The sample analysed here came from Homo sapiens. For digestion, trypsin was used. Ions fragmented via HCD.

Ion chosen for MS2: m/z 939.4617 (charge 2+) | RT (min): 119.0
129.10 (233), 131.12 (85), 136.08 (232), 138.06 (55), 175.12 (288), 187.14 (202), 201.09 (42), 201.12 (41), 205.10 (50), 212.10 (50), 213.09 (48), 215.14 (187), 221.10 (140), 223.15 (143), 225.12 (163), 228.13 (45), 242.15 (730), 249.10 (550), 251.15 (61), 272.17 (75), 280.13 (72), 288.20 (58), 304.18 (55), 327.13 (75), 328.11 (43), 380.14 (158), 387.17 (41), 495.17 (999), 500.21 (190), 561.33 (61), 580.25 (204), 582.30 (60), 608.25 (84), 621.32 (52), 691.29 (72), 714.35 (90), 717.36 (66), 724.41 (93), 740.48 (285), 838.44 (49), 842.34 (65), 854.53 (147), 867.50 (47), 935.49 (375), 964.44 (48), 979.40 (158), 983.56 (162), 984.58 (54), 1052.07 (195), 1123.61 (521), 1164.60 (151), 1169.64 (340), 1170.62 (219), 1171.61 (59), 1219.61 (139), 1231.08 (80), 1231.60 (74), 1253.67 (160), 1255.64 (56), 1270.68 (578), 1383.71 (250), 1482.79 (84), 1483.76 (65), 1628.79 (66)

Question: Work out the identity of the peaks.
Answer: 175.12: y(1) +R, 288.20: y(2) +L, 740.48: y(6), 854.53: y(7) +N, 983.56: y(8) +E, 1169.64: y(10) +GE, 1270.68: y(11) +T, 249.10: b(2) +(-17.03)-QH, 380.14: b(3) +M, 495.17: b(4) +D, 608.25: b(5) +I, 1253.67: y(11)-NH3, 691.29: b(6)-H2O, 221.10: a(2), 580.25: a(5)

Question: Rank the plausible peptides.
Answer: {"(-17.03)-QHMDITGEENPLNKLR": 0.99}